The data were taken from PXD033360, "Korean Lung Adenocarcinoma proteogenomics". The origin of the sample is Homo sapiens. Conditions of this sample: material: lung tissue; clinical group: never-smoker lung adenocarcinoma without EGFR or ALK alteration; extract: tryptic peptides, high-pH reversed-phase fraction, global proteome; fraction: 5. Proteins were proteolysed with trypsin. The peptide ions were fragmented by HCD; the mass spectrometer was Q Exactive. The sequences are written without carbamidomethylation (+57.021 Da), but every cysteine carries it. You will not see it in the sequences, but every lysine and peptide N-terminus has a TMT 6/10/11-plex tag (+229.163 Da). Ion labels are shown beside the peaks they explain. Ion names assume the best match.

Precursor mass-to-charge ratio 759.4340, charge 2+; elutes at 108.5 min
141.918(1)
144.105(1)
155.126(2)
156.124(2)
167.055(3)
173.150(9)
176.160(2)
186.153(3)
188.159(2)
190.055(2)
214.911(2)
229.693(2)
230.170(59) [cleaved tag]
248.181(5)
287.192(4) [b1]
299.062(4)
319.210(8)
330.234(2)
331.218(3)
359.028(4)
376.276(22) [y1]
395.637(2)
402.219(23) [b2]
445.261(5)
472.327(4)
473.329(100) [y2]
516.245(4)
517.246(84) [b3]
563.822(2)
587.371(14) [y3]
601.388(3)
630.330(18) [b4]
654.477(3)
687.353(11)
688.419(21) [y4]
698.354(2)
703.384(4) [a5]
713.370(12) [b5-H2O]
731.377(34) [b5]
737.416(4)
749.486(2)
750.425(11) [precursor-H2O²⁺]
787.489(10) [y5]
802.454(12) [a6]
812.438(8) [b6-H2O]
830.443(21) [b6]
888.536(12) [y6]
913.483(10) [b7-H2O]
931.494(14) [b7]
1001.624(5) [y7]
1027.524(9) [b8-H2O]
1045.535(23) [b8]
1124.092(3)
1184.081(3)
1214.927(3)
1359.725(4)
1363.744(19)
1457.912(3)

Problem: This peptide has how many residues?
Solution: 10 residues.

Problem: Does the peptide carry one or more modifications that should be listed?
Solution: Modifications to report: none.

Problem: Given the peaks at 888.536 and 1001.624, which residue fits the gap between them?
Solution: The observed gap, 113.088, agrees with the residue mass of leucine or isoleucine (L/I), 113.084.

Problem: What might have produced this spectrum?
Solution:
1. GDDLTVTNPK - secure, 99%

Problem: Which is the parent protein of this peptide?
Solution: Gamma-enolase (ENO2, P09104), residues 317 to 326; the same sequence is also encoded elsewhere (other genes: 2).

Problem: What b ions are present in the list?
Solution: b1, b2, b3, b4, b5, b6, b7 and b8.

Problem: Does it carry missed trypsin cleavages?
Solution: None were missed.